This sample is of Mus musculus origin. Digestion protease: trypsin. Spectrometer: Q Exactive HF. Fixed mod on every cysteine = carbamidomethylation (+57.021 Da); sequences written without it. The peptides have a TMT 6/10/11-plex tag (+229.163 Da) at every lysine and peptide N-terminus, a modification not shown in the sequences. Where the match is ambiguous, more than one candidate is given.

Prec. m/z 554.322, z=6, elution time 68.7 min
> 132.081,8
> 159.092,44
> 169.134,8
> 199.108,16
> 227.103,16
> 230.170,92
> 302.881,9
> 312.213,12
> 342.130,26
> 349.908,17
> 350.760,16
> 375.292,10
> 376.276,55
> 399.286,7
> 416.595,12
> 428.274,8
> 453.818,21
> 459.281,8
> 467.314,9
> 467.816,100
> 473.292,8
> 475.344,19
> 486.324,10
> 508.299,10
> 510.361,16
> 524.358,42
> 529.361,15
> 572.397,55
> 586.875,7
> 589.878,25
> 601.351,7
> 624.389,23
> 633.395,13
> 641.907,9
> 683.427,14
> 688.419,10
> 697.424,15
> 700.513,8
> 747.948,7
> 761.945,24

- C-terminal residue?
  Lysine [K].

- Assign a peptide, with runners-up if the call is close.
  {"IKPHLMSQEVPEDWDKQPVK": "99%"}

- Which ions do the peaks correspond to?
  159.092,Imm-W
199.108,internal PE-CO
227.103,internal PE
230.170,whole tag
312.213,b4+++
342.130,internal PED
349.908,b5+++
350.760,b2++
376.276,y1+
399.286,b3++
467.816,b4++
473.292,internal DK
475.344,y2+
486.324,internal KQ
508.299,b9+++
524.358,b5++
529.361,y5++
572.397,y3+
586.875,y6++
589.878,b6++
601.351,internal DKQ
624.389,b7-H2O++
633.395,b7++
683.427,y4-NH3+
688.419,b8-H2O++
697.424,b8++
700.513,b2+
761.945,b9++

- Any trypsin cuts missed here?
  Cleavage was missed after K16, for a total of 1.

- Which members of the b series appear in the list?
  b2, b3, b4, b5, b6, b7, b8 and b9.